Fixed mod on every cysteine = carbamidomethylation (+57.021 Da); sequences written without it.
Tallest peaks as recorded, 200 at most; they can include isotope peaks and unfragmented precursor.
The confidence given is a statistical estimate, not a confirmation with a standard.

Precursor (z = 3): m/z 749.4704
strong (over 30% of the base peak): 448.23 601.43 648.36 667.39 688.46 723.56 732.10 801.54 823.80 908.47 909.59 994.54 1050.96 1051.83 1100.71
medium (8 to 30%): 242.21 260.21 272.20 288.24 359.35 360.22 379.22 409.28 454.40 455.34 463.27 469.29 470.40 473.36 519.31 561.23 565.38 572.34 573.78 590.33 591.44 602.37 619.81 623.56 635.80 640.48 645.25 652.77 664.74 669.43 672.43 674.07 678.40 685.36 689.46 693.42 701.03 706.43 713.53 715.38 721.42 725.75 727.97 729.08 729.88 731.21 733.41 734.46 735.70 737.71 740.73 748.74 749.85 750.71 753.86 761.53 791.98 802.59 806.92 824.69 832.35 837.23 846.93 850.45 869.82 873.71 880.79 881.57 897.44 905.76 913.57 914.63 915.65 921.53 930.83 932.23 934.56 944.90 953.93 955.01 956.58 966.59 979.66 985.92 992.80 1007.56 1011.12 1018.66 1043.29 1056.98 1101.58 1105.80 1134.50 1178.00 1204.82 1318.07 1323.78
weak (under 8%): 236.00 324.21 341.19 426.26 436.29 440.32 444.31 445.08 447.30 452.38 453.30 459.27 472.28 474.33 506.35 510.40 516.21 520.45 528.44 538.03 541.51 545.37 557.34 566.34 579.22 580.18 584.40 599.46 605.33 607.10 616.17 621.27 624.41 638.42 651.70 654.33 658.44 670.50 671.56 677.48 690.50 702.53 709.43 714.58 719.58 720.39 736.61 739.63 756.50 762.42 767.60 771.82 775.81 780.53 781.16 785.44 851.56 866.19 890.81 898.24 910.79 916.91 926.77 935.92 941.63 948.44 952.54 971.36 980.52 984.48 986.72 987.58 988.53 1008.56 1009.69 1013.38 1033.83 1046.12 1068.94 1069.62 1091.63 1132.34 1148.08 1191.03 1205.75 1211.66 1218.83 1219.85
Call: VLKLPLLQLQWLLSNQVLK
Assignment confidence: 0.99
PTMs: none; Formula: C108H184N26O25; Mass error: -1.4 ppm; Explained intensity: 28%; Cleavages seen: 15 of 18; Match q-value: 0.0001; From protein: SAM-dependent MTase RsmB/NOP-type domain-containing protein (Tb05.3C6.540, Q582C3); Residues: 717-735; Measured neutral mass: 2245.389 Da
Marked peaks: 260.21 y(2) +LK, 359.35 y(3) +V, 601.43 y(5) +NQ, 688.46 y(6) +S, 801.54 y(7) +L, 914.63 y(8) +L, 1100.71 y(9) +W, 735.70 y(12)++ +QLQ, 791.98 y(13)++ +L, 953.93 y(16)++ +LPL, 454.40 b(4), 905.76 b(8), 1018.66 b(9) +L, 667.39 b(11)++ +QW, 723.56 b(12)++ +L, 823.80 b(14)++ +LS, 880.79 b(15)++ +N, 994.54 b(17)++ +QV, 1050.96 b(18)++ +L, 242.21 y(2)-H2O, 584.40 y(5)-NH3, 602.37 y(5) 13C, 689.46 y(6) 13C, 802.59 y(7) 13C, 915.65 y(8) 13C, 1101.58 y(9) 13C

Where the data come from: This sample is of Trypanosoma brucei brucei TREU927 origin. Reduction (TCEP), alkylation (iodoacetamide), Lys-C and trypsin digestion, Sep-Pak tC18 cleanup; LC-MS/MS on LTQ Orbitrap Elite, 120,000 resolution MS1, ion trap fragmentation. Conditions of this sample: strain: TREU927; material: affinity-purified mitoribosomal small subunit assembly intermediate. Enzyme used for proteolysis: trypsin. Recorded on LTQ Orbitrap Elite. Fragment tolerance: 0.5 m/z.